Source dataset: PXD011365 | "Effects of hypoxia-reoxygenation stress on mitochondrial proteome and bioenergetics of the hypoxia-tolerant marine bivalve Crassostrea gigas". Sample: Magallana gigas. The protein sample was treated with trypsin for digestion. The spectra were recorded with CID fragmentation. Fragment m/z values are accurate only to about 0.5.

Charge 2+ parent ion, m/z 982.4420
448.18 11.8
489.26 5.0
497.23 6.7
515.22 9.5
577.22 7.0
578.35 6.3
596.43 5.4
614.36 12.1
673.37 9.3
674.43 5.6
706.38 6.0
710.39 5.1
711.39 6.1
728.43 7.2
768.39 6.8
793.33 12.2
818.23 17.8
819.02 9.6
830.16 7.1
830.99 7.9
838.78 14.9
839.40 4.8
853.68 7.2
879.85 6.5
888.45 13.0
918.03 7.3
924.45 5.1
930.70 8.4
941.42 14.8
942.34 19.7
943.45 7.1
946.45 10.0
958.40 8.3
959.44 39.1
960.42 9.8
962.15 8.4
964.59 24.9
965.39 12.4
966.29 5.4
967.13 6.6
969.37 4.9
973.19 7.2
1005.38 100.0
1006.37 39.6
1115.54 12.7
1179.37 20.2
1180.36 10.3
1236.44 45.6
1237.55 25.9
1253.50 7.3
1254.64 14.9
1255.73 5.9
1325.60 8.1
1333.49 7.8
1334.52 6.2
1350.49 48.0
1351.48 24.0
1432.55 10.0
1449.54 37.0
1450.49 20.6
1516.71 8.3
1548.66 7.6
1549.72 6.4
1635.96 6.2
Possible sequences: {"STVQVVNGC(+71.04)PDSEESWR": "90%"}
Modified residues: propionamide on C9
Monoisotopic mass: 1962.8742 Da
Mass error: -2.4 ppm
Bond coverage: 12 of 16
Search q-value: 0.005
Protein match: Chitin-binding type-2 domain-containing protein (A0A8W8JJG4)
Position in protein: 21-37
Precursor neutral mass: 1962.869 Da
Peak labels:
1005.38: y8
1350.49: y11
1236.44: y10
1006.37: y8+i
959.44: b9
1449.54: y12
1237.55: y10+i
1351.48: y11+i
1450.49: y12+i
1179.37: y9
942.34: b9-NH3
838.78: y14^2
941.42: b9-H2O
888.45: y15^2
793.33: y6
614.36: b6
448.18: y3
1180.36: y9+i
1432.55: y12-NH3
960.42: b9+i
515.22: b5
1516.71: b14
1333.49: y11-NH3
1548.66: y13
728.43: b7
943.45: b9-NH3+i
577.22: y4
768.39: b8-NH3
497.23: b5-H2O
1549.72: y13+i
1334.52: y11-NH3+i
711.39: b7-NH3
706.38: y5
596.43: b6-H2O
710.39: b7-H2O